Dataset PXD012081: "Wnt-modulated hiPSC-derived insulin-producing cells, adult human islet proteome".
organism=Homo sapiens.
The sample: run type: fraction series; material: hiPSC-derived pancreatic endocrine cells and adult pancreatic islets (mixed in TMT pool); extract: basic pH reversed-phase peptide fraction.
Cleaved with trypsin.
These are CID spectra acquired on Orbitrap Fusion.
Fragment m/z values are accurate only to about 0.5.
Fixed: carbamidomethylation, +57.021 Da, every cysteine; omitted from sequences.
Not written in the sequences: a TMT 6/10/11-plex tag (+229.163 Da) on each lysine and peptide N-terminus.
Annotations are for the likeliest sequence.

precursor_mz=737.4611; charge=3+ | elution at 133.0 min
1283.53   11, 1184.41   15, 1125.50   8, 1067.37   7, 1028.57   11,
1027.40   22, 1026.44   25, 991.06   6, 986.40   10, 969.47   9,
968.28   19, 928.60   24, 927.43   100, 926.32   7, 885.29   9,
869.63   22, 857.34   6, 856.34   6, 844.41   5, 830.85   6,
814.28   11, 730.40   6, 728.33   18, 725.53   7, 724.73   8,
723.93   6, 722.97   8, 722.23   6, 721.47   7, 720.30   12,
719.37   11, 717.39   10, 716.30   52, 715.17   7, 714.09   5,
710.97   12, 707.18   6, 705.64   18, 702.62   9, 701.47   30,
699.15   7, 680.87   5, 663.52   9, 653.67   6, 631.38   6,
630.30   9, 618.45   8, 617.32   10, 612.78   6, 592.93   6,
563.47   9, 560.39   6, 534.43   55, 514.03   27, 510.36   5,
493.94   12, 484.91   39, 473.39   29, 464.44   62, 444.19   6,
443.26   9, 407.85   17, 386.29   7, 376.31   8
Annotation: 376.31: y1 | 473.39: y2 | 927.43: y4 | 464.44: y4++ | 1026.44: y5 | 1125.50: y6 | 563.47: y6++ | 612.78: y7++ | 663.52: y8++ | 814.28: b5 | 885.29: b6 | 443.26: b6++ | 986.40: b7 | 493.94: b7++ | 1184.41: b9 | 592.93: b9++ | 1283.53: b10 | 869.63: b12++ | 968.28: b7-H2O | 484.91: b7-H2O++ | 1067.37: b8-H2O | 534.43: b8-H2O++ | 928.60: y4 isotope | 969.47: b7-H2O isotope
Matches:
- DVQEIATVVVPKPK (confidence 99%)
Elemental formula: C93[13C]12H179N20[15N]3O27
Monoisotopic mass: 2209.3654 Da
Intensity explained: 55%
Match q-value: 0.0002
Order taken from the database: D1-I5, P11-K12